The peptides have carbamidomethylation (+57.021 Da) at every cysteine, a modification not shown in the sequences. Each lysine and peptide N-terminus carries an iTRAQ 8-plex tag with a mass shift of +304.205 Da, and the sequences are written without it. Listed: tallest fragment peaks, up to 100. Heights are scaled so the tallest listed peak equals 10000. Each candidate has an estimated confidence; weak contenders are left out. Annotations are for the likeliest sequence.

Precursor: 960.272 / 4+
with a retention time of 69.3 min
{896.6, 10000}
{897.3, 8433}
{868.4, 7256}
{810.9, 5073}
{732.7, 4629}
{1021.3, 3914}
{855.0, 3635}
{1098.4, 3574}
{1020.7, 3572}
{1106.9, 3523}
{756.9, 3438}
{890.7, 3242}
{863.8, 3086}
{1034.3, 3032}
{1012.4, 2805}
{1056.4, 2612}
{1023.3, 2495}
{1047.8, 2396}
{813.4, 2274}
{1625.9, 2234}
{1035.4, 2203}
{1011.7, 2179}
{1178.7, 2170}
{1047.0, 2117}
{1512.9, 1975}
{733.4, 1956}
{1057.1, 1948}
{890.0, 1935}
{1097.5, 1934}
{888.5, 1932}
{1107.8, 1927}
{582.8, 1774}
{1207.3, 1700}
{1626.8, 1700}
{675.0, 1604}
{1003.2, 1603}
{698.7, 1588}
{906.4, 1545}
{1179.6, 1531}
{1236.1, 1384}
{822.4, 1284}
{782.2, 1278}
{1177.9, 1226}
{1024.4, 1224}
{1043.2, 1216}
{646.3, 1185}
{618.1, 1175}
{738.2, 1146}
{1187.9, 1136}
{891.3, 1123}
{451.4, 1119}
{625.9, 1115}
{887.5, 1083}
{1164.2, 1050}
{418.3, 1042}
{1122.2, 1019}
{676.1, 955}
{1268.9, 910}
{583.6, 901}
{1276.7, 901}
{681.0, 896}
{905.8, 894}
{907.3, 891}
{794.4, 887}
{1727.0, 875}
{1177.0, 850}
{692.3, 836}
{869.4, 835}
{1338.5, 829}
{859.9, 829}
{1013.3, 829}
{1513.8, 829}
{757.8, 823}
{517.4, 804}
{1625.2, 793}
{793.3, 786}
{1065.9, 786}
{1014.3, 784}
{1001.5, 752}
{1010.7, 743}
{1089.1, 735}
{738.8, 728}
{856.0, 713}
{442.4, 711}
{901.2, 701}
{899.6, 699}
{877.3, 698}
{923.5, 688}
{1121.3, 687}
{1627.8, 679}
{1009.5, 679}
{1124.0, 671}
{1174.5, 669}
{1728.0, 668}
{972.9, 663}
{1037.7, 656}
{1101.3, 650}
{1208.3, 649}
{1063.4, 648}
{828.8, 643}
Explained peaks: {"y1": 451.4, "y2++": 442.4, "y10++": 810.9, "y12++": 897.3, "y14++": 1021.3, "y16++": 1106.9, "b1": 418.3, "b2": 517.4, "b3": 646.3, "b10": 1512.9, "b11": 1625.9, "b12": 1727.0, "b13++": 899.6, "b14++": 972.9, "b19++": 1187.9, "b13-H2O++": 890.7, "b16-H2O++": 1043.2, "b19-H2O++": 1178.7, "b10 13C": 1513.8, "b11 13C": 1626.8, "b12 13C": 1728.0}
Likeliest peptide: IVEFLQSFDEITAM(+15.99)TGDGVNDAPALKK
Probability: 99%
Molecular formula: C150[13C]21H277N40[15N]3O53S; Share of listed intensity explained: 25%; Cleavages seen: 13 of 26; Observed mass: 3837.059 Da; Stretches of unproven order: F4-E10, G16-D17, G18-V19, N20-L25

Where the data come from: The biological material was derived from Rattus rattus. Recorded for this sample: material: INS-1E insulinoma cells; strain: INS-1E. Proteins were cut into peptides with trypsin. Which instrument and fragmentation? LTQ Orbitrap Velos and CID. The fragment scans are low resolution (about ±0.5 m/z).